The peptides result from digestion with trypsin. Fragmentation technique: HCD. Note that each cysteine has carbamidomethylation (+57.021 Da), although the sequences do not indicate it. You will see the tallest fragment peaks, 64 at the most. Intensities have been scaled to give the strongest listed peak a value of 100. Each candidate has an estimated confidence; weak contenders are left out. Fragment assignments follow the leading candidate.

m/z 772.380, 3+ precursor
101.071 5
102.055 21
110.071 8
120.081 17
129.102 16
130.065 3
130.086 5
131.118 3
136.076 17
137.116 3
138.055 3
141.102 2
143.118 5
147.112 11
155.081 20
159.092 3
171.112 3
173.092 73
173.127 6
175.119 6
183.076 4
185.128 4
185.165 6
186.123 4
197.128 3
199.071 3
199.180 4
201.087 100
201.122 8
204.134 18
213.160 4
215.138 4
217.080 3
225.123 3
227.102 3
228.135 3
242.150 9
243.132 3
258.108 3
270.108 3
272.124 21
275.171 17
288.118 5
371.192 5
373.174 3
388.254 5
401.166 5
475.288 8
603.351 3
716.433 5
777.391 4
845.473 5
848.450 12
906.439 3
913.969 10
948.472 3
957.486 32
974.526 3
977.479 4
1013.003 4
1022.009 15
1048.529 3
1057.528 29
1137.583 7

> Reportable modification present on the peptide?
No reportable modification.

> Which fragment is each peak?
y1 +K = 147.112, y2 +G = 204.134, y3 +A = 275.171, y5 +VT = 475.288, y6 +Q = 603.351, y7 +L = 716.433, y8 +E = 845.473, y10 +YE = 1137.583, b2 +AE = 201.087, b3 +A = 272.124, b4 +E = 401.166, y1-H2O = 129.102, y1-NH3 = 130.086, y2-H2O = 186.123, y9-NH3 = 957.486, b2-H2O = 183.076, a2 = 173.092, a4 = 373.174, internal VT-CO = 173.127, internal VT = 201.122, internal EL-CO = 215.138, internal EL-H2O = 225.123, internal QV = 228.135, internal LQ = 242.150, internal EL = 243.132, internal ELQ = 371.192, imm Q = 101.071, imm E = 102.055, imm Y = 136.076, imm W = 159.092

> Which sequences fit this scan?
1) AEAEAWYQTKYEELQVTAGK (99%)